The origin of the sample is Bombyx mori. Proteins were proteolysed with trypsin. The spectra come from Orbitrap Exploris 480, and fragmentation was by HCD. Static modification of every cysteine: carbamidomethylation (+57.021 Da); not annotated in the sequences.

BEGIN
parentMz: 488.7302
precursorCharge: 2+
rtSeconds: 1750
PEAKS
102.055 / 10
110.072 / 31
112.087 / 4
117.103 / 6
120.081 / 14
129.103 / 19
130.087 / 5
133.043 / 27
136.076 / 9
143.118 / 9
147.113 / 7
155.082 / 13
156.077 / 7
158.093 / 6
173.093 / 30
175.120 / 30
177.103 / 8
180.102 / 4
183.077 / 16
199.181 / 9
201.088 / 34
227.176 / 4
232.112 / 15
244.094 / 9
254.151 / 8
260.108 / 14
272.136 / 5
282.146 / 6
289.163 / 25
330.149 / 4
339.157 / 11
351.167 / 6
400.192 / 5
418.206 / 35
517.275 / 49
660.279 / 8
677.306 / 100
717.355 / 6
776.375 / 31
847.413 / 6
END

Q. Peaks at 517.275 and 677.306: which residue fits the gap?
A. The residue matching the gap of 160.031 is cysteine (C) with carbamidomethylation, residue mass 160.031.

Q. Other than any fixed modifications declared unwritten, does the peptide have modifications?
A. No modification to report.

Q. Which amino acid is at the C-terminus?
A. That is arginine (R).

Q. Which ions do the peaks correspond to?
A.
175.120,y1+
289.163,y2+
418.206,y3+
517.275,y4+
677.306,y5+
339.157,y5++
776.375,y6+
847.413,y7+
201.088,b2+
158.093,y1-NH3+
272.136,y2-NH3+
400.192,y3-H2O+
660.279,y5-NH3+
330.149,y5-H2O++
183.077,b2-H2O+
282.146,b3-H2O+
102.055,a1+
173.093,a2+
232.112,VC-CO internal
244.094,EN internal
260.108,VC internal
112.087,immonium R-NH3
133.043,immonium C(cam)

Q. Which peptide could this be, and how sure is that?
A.
#1 EAVCVENR [99%]

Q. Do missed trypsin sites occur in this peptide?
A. Zero missed sites.

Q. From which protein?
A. Dumpy (692894, A0A8R2QU45), residues 1813 to 1820.

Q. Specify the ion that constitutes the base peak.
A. m/z 677.306 is identified as y5+, representing the last 5 residues (CVENR), charge 1+.

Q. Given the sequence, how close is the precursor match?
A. The deviation from the calculated m/z of 488.7295 is +1.5 ppm.